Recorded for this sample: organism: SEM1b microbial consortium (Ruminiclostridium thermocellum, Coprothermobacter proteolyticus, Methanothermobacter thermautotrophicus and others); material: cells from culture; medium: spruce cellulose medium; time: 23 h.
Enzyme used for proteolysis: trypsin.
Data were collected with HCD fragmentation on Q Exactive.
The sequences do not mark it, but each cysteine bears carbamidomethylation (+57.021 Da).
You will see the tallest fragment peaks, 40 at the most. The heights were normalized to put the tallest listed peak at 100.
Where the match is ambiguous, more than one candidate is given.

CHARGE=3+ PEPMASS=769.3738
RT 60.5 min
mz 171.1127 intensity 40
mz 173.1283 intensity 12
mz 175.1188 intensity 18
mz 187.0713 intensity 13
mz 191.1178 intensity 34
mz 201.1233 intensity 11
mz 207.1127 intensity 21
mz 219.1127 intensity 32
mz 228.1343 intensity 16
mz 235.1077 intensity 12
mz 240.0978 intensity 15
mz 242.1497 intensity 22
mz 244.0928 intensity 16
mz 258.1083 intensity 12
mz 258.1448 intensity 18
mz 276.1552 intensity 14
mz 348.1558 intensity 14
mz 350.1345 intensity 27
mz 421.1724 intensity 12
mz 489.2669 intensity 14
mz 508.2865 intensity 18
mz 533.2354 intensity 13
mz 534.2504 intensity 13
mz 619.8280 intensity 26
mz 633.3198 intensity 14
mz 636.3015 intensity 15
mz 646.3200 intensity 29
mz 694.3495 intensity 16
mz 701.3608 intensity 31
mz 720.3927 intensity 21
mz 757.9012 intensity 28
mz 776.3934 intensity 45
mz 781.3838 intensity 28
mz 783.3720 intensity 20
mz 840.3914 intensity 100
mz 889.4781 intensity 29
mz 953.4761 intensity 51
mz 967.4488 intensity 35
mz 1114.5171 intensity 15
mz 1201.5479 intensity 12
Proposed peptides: {"AFEQGISFDASSILGFM[Oxidation]NVEK": 0.99}
Modifications: oxidation on M17
Elemental formula: C103H156N24O34S
Error: +2.6 ppm
Bond coverage: 10 of 20
Protein's organism: Acetivibrio thermocellus
Measured neutral mass: 2305.100 Da
Order not shown by the fragments: A1-F2, Q4-G5, S7-I13, N18-V19, E20-K21
Peak labels: [(191.1178, "a2"), (219.1127, "b2"), (258.1448, "y2-18"), (276.1552, "y2"), (348.1558, "b3"), (350.1345, "int(SFD)"), (421.1724, "int(SFDA)"), (489.2669, "y4"), (533.2354, "b5"), (636.3015, "y5"), (646.3200, "b6"), (776.3934, "y7-64"), (783.3720, "y6"), (840.3914, "y7"), (889.4781, "y8-64"), (953.4761, "y8")]
Probable second peptide in the scan: KLNRPSNEVAEYLLNEAGVAVLTGTSFGESGEGYLR, 5+, precursor 769.00. Ions: y1 175.1188, y4 508.2865, y6 694.3495, y7 781.3838, y9 967.4488, y10 1114.5171, y11 1201.5479